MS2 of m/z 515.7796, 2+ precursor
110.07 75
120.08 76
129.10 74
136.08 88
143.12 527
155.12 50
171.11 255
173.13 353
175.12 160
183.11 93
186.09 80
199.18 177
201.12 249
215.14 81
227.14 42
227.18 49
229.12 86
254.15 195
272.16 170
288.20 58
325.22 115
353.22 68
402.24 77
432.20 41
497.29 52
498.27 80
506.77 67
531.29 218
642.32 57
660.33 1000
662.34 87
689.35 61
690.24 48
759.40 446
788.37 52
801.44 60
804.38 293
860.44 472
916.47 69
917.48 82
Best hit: GLTVEENIR
Match confidence: 99%
Molecular formula: C43H75N13O16
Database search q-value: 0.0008
Measured neutral mass: 1029.545 Da
Order not fixed by the main ion series: G1-L2
Peak assignments:
y1 +R: 175.12
y2 +I: 288.20
y3 +N: 402.24
y4 +E: 531.29
y5 +E: 660.33
y6 +V: 759.40
y7 +T: 860.44
b2 +GL: 171.11
b3 +T: 272.16
y5-H2O: 642.32
b3-H2O: 254.15
b4-H2O: 353.22
a2: 143.12
p-H2O 2+: 506.77
int. TV-CO: 173.13
int. TV-H2O: 183.11
int. TV: 201.12
int. LT: 215.14
int. VE: 229.12

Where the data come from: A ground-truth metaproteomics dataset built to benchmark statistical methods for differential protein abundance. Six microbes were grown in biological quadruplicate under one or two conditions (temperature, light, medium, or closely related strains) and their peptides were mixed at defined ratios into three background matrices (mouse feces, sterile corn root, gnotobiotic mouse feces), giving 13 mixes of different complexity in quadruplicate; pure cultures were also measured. The proteins had been digested by trypsin. The peptide ions were fragmented by HCD; the mass spectrometer was Orbitrap Exploris 480.